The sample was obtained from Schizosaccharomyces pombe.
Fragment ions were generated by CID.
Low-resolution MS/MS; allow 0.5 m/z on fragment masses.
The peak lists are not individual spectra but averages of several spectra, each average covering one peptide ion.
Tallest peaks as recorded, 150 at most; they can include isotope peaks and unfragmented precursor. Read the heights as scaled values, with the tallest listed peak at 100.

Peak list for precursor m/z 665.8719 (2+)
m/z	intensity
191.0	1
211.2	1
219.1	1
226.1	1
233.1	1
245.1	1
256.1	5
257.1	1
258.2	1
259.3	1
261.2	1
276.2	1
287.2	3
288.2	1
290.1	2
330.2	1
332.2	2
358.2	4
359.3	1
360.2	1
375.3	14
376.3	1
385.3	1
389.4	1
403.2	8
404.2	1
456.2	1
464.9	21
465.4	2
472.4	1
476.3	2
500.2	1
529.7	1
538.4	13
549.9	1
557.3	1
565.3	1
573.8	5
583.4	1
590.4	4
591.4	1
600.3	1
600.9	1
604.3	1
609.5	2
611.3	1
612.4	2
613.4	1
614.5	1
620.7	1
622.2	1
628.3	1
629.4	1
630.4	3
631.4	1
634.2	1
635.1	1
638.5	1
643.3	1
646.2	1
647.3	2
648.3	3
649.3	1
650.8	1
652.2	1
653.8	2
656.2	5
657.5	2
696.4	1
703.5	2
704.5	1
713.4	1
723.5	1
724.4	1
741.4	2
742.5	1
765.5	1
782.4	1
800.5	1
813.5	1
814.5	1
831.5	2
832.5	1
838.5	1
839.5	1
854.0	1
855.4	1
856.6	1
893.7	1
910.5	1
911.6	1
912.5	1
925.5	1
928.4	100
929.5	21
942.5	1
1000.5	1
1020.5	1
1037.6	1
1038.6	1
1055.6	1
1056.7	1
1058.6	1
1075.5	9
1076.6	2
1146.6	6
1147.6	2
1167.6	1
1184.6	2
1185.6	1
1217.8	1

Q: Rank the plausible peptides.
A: LAAFPQLNSLEK
Est. probability: 99%

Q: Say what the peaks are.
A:
- y5, 590.4
- y6 +L, 703.5
- y7 +Q, 831.5
- y8 +P, 928.4
- y8++, 464.9
- y9 +F, 1075.5
- y9++, 538.4
- y10 +A, 1146.6
- y10++, 573.8
- b3 +LAA, 256.1
- b4 +F, 403.2
- b7 +PQL, 741.4
- a4, 375.3
- b4 iso1, 404.2
- y5 iso1, 591.4
- y6 iso1, 704.5
- b7 iso1, 742.5
- y7 iso1, 832.5
- y8 iso1, 929.5
- y9 iso1, 1076.6
- y10 iso1, 1147.6

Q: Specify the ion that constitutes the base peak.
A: It is y8 at m/z 928.4: the last 8 residues (PQLNSLEK), charge 1+.

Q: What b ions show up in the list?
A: b3, b4 and b7.